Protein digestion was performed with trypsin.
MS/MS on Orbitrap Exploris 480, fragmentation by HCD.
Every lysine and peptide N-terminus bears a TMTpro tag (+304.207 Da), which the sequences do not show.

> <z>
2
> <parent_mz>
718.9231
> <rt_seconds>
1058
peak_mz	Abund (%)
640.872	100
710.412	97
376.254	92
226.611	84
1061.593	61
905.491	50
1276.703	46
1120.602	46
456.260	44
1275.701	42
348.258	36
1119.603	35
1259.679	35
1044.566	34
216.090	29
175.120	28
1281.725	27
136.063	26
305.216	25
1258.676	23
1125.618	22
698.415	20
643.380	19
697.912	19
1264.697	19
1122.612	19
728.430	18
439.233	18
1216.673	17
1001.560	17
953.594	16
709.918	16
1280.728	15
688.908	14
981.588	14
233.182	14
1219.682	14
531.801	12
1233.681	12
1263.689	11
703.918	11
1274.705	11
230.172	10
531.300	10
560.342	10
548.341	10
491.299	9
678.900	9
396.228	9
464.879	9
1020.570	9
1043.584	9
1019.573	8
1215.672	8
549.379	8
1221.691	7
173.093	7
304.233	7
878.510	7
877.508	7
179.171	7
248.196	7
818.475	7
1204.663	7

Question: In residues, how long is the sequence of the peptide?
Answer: The peptide is 11 residues long.

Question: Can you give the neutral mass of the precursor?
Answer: With 1.00728 as the proton mass, (m/z − 1.00728) × 2 = 1435.832 Da.

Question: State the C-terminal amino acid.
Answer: It is arginine (R).

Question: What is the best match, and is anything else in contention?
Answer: APSPAPRPPSR - confident, 99%

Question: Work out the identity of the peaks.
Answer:
ion	m/z
y1	175.120
tag ion	305.216
a1	348.258
b1	376.254
y4-17	439.233
y4	456.260
b7^2	491.299
y10^2	531.300
y10^2 M+1	531.801
b3	560.342
precursor-18^2	709.918
precursor-17^2	710.412
b5	728.430
y8	877.508
y8 M+1	878.510
a7	953.594
b7	981.588
y10-18	1043.584
y10-17	1044.566
y10	1061.593

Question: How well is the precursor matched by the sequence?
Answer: We calculate m/z 718.9183, so the error is +6.7 ppm.

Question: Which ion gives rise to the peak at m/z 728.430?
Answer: The signal at m/z 728.430 corresponds to b5, namely the first 5 residues (APSPA), charge 1+.